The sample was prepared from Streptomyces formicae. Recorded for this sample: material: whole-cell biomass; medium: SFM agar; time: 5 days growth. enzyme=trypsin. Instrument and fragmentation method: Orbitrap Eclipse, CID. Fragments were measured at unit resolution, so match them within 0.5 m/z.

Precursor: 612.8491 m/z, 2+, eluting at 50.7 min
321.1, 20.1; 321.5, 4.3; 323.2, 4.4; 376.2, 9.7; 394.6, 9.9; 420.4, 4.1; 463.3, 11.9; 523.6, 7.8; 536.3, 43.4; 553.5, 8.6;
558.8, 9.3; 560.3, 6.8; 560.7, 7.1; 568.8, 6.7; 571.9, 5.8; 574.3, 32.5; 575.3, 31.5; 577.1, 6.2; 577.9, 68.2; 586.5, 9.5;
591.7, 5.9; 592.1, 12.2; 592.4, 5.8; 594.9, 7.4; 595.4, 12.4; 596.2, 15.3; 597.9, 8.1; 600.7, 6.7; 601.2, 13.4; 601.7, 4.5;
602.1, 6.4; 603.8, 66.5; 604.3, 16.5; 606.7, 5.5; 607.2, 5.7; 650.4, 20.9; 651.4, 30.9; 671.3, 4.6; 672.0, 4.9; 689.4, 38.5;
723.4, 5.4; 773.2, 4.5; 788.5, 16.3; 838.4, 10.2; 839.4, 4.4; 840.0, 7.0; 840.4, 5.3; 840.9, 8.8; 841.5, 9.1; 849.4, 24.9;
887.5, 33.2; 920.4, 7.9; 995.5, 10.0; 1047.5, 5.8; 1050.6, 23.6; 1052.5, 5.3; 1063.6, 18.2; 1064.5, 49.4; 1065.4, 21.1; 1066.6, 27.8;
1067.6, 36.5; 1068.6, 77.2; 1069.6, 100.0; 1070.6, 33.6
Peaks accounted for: 536.3 [y4]; 849.4 [y7 +SPE]; 376.2 [b1 +(tmtpro)-A]; 463.3 [b2 +S]; 560.3 [b3 +P]; 689.4 [b4 +E]; 788.5 [b5 +V]; 887.5 [b6 +V]; 1050.6 [b7 +Y]; 321.1 [y2-NH3]; 671.3 [b4-H2O]; 603.8 [precursor-H2O 2+]
Proposed sequence: (tmtpro)-ASPEVVYR
Match confidence: 99%
Next best: nothing close
PTMs: a TMTpro tag on the N-terminus; Backbone bonds with an ion: 7 of 7; From protein: Polyketide cyclase/dehydrase (KY5_0844, A0A291Q2N0); Organism: Streptomyces formicae; Observed mass: 1223.684 Da; Residues the ladder does not order: none